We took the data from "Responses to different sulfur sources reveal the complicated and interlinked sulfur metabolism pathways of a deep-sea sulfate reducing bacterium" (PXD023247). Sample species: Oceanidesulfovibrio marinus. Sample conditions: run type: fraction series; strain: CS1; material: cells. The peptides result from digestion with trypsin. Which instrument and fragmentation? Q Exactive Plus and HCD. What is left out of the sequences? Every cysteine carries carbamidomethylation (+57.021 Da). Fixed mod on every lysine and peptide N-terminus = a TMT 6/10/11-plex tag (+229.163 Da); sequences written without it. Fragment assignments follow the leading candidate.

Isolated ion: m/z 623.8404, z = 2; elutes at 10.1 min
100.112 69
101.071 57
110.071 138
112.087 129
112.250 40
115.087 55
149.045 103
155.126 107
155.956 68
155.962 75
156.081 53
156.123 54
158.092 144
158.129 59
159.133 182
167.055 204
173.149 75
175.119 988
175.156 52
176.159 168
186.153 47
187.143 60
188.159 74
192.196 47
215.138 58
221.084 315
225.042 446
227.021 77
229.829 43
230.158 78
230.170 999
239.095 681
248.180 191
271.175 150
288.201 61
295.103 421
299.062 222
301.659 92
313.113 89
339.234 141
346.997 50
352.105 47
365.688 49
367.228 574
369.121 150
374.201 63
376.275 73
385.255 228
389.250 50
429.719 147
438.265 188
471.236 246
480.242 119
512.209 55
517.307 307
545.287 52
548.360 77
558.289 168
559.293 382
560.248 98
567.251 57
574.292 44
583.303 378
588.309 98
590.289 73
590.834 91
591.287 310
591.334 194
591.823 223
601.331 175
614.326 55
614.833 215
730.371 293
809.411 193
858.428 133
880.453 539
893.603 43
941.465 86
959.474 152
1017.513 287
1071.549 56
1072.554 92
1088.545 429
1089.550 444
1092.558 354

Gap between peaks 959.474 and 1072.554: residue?
The gap equals 113.080 and corresponds to leucine or isoleucine (L/I), which has a residue mass of 113.084.

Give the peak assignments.
101.071 (imm. Q), 110.071 (imm. H), 112.087 (imm. R-17), 158.092 (y1-17), 175.119 (y1), 230.170 (intact tag), 271.175 (y2-17), 288.201 (y2), 339.234 (a1), 365.688 (b4^2), 367.228 (b1), 389.250 (y3), 429.719 (b5^2), 438.265 (b2), 471.236 (b6-18^2), 480.242 (b6^2), 517.307 (y4), 601.331 (b3), 614.833 (p-18^2), 730.371 (b4), 809.411 (y6), 858.428 (b5), 880.453 (y7), 941.465 (b6-18), 959.474 (b6), 1072.554 (b7)

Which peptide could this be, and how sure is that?
HAYEQTLR 99%